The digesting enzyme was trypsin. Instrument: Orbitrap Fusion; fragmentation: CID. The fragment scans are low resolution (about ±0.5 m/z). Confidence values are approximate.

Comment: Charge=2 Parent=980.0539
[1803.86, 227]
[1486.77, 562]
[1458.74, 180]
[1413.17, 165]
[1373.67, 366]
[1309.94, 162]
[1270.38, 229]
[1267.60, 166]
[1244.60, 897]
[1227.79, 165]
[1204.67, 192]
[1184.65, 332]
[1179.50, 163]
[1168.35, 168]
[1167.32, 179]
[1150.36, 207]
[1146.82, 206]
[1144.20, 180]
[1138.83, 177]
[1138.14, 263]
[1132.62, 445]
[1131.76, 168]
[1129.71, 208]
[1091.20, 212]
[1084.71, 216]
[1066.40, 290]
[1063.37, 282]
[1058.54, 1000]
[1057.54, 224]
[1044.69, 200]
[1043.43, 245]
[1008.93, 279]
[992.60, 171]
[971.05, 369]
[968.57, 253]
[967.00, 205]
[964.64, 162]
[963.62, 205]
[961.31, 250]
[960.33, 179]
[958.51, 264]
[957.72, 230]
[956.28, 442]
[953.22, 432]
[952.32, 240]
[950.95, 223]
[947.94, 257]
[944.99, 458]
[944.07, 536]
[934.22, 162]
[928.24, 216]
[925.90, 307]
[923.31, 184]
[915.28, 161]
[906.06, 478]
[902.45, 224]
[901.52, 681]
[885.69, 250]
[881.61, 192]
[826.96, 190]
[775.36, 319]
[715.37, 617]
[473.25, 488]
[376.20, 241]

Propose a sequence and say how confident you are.
1. (+229.16)-FRLEAPDADELPK(+229.16): 0.99

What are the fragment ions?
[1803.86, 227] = ?
[1486.77, 562] = b11
[1458.74, 180] = a11
[1413.17, 165] = ?
[1373.67, 366] = b10
[1309.94, 162] = ?
[1270.38, 229] = ?
[1267.60, 166] = ?
[1244.60, 897] = b9
[1227.79, 165] = ?
[1204.67, 192] = ?
[1184.65, 332] = y9
[1179.50, 163] = ?
[1168.35, 168] = ?
[1167.32, 179] = ?
[1150.36, 207] = ?
[1146.82, 206] = ?
[1144.20, 180] = ?
[1138.83, 177] = ?
[1138.14, 263] = ?
[1132.62, 445] = ?
[1131.76, 168] = ?
[1129.71, 208] = b8
[1091.20, 212] = ?
[1084.71, 216] = ?
[1066.40, 290] = ?
[1063.37, 282] = ?
[1058.54, 1000] = b7
[1057.54, 224] = ?
[1044.69, 200] = ?
[1043.43, 245] = ?
[1008.93, 279] = ?
[992.60, 171] = ?
[971.05, 369] = precursor-H2O++
[968.57, 253] = ?
[967.00, 205] = ?
[964.64, 162] = ?
[963.62, 205] = ?
[961.31, 250] = ?
[960.33, 179] = ?
[958.51, 264] = ?
[957.72, 230] = ?
[956.28, 442] = ?
[953.22, 432] = ?
[952.32, 240] = ?
[950.95, 223] = ?
[947.94, 257] = ?
[944.99, 458] = ?
[944.07, 536] = ?
[934.22, 162] = ?
[928.24, 216] = ?
[925.90, 307] = ?
[923.31, 184] = ?
[915.28, 161] = ?
[906.06, 478] = ?
[902.45, 224] = y6 M+1
[901.52, 681] = y6
[885.69, 250] = ?
[881.61, 192] = ?
[826.96, 190] = ?
[775.36, 319] = b4
[715.37, 617] = y4
[473.25, 488] = y2
[376.20, 241] = y1

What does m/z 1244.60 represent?
m/z 1244.60 is identified as b9, representing the first 9 residues (FRLEAPDAD), charge 1+.

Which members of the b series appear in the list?
b4, b7, b8, b9, b10 and b11.

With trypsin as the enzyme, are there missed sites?
Total missed: 1 (after R2).